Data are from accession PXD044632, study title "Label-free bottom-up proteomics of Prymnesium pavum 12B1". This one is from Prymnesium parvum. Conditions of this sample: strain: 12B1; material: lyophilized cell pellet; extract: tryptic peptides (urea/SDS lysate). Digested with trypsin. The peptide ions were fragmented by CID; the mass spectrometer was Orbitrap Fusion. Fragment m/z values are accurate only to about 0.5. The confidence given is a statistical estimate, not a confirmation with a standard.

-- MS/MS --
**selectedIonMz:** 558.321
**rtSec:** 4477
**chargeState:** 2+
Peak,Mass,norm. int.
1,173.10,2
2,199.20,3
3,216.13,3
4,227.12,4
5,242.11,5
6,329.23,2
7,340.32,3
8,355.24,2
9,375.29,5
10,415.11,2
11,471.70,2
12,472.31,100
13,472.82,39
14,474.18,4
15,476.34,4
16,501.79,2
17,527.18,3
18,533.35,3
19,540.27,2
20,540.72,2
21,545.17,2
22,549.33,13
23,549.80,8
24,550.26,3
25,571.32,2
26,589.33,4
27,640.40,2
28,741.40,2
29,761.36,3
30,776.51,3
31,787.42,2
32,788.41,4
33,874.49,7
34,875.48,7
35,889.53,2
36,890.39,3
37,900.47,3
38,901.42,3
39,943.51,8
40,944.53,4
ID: TAPGSLLTSIR
Assignment confidence: 0.90
Not ruled out: none close
Mods: none
Molecular formula: C48H86N14O16
Explained intensity: 56%
Cleavages seen: 4 of 10
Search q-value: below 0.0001
Protein match: Uncharacterized protein (AB1Y20_000155, A0AB34K7B7)
Location: 408-418
Neutral mass: 1114.627 Da
Ion assignments:
m/z 375.29: y3
m/z 476.34: y4
m/z 589.33: y5
m/z 943.51: y9
m/z 472.31: y9^2
m/z 173.10: b2
m/z 527.18: b6
m/z 640.40: b7
m/z 741.40: b8
m/z 571.32: y5-18
m/z 242.11: a3
m/z 549.33: parent-18^2
m/z 944.53: y9 M+1